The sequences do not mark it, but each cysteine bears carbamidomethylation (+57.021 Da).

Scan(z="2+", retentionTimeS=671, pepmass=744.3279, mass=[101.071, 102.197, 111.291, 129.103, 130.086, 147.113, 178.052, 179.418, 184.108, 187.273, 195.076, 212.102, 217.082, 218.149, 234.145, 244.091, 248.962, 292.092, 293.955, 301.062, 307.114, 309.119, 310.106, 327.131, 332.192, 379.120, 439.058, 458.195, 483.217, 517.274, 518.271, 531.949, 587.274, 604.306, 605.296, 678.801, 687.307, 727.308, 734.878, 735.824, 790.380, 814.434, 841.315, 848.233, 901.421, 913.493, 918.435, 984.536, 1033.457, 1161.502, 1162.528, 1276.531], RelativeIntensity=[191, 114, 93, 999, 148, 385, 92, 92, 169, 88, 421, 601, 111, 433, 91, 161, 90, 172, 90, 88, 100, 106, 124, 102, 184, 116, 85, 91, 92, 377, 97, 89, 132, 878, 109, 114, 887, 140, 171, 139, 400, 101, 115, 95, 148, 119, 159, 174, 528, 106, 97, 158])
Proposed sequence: NPN(+0.98)QDQWSGQNAK - good; else NPNQ(+0.98)DQWSGQNAK - speculative
Positional isomers that this scan does not fully resolve.
PTMs: deamidation on N3 | Elemental formula: C61H90N20O24 | Calculated monoisotopic mass: 1486.6437 Da | Error: -1.6 ppm | Explained intensity: 72% | Backbone bonds with an ion: 11 of 12 | Protein: Semenogelin-2 (SEMG2, Q02383) | Position in protein: 512-524 | Observed mass: 1486.641 Da
Peak labels for the first candidate:
147.11,y1
218.15,y2
332.19,y3
517.27,y5
604.31,y6
790.38,y7
918.44,y8
1033.46,y9
1276.53,y11
687.31,y12++
212.10,b2
327.13,b3
129.10,y1-H2O
130.09,y1-NH3
587.27,y6-NH3
901.42,y8-NH3
678.80,y12-NH3++
195.08,b2-NH3
309.12,b3-H2O
310.11,b3-NH3
184.11,a2
735.82,p-NH3++
244.09,internal N(+0.98)Q
101.07,imm(Q)

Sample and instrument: Sample origin: Homo sapiens. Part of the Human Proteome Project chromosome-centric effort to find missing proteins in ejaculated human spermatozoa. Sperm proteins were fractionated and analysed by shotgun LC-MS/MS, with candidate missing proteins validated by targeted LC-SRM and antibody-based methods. Experimental condition: material: ejaculated spermatozoa. Fragmentation used: HCD.